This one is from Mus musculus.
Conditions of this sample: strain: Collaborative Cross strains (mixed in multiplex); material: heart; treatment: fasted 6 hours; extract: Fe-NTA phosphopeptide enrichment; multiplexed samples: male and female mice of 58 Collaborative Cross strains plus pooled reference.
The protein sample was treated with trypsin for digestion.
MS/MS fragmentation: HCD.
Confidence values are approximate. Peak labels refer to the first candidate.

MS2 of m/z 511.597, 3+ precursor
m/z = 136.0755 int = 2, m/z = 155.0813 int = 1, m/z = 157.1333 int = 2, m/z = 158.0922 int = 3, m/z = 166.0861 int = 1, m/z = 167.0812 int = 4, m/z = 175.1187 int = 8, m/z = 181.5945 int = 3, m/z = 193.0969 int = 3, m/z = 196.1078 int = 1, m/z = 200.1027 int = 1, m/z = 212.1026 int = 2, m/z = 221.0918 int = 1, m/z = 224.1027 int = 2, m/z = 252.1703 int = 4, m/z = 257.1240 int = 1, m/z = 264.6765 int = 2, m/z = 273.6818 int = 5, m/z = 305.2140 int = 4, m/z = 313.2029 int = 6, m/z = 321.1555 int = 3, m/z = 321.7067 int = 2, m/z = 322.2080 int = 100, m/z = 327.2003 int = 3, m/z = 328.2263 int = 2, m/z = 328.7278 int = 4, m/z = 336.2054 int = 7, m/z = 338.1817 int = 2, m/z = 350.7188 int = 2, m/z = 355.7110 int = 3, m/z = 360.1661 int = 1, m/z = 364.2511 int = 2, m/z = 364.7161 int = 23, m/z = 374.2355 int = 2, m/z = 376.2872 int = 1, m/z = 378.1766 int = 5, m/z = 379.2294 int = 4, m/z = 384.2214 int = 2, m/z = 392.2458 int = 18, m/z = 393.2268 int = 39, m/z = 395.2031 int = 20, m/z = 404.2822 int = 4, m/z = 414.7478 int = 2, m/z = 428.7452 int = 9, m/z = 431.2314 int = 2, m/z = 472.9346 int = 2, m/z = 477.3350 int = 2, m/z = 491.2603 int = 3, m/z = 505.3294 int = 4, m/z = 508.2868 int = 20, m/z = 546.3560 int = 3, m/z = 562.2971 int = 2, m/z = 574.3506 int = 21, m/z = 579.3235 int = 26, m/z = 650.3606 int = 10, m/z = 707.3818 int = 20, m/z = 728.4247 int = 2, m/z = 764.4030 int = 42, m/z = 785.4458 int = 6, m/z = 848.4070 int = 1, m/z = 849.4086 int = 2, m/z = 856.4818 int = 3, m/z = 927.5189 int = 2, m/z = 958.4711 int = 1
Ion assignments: y1 +R at 175.1187, y2 +Y at 338.1817, y3 +G at 395.2031, y4 +L at 508.2868, y5 +A at 579.3235, y6 +A at 650.3606, y7 +G at 707.3818, y8 +G at 764.4030, y9(2+) +P at 431.2314, b1 +[TMTpro]-S at 392.2458, b2 +L at 505.3294, y1-17 at 158.0922, y2-17 at 321.1555, y3-17 at 378.1766, y4-17 at 491.2603, y5-17 at 562.2971, b3-98 at 574.3506, b5-98 at 728.4247, b6-98 at 785.4458, b7-98 at 856.4818, b8-98 at 927.5189, a1 at 364.2511, a2 at 477.3350, internal PG at 155.0813, internal GY-28 at 193.0969, internal GAA at 200.1027, internal PGG at 212.1026, internal GY at 221.0918, internal GGAA at 257.1240, imm(Y) at 136.0755, tag ion at 305.2140
Candidate: [TMTpro]-SLS[Phospho]PGGAALGYR
Conf.: 0.99
Share of listed intensity explained: 49%
Backbone bonds with an ion: 11 of 11
Source protein: RNA-binding protein 15 (Rbm15, Q0VBL3)
Position in protein: 291-302
Species: Mus musculus
Order taken from the database: none